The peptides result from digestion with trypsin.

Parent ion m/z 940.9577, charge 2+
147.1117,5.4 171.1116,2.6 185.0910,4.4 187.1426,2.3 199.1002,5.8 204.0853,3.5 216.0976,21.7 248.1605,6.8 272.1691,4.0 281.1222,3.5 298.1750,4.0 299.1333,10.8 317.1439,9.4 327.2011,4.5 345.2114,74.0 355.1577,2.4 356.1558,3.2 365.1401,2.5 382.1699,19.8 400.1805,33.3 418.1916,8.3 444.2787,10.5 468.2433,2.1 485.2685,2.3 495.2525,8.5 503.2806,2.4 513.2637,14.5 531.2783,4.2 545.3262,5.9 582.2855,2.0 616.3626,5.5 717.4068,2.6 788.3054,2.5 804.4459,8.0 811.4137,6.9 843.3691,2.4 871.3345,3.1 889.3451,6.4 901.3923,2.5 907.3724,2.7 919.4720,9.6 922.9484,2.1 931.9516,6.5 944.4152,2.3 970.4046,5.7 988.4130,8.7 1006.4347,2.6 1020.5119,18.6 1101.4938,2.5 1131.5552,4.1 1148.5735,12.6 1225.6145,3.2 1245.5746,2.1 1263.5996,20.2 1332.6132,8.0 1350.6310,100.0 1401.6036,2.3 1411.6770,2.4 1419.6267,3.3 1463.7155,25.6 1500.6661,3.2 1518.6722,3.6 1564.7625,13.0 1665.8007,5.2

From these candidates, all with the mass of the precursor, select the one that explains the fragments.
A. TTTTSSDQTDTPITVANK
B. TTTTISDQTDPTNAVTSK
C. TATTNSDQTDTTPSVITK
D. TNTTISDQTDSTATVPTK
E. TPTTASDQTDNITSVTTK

TNTTISDQTDSTATVPTK, labeled D. Matches among the b and y ions: 1 for A, 1 for B, 2 for C, 20 for D and 3 for E.

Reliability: 99%
Fragment ions: 147.1117 y1, 216.0976 b2, 248.1605 y2, 298.1750 internal TVP, 299.1333 b3-H2O, 317.1439 b3, 327.2011 y3-H2O, 345.2114 y3, 400.1805 b4-H2O, 418.1916 b4, 444.2787 y4, 503.2806 a5, 513.2637 b5-H2O, 531.2783 b5, 545.3262 y5, 616.3626 y6, 717.4068 y7, 804.4459 y8, 919.4720 y9, 931.9516 precursor-H2O^2, 1020.5119 y10, 1131.5552 y11-NH3, 1148.5735 y11, 1263.5996 y12, 1332.6132 y13-H2O, 1350.6310 y13, 1419.6267 b14-H2O, 1463.7155 y14, 1518.6722 b15-H2O, 1564.7625 y15, 1665.8007 y16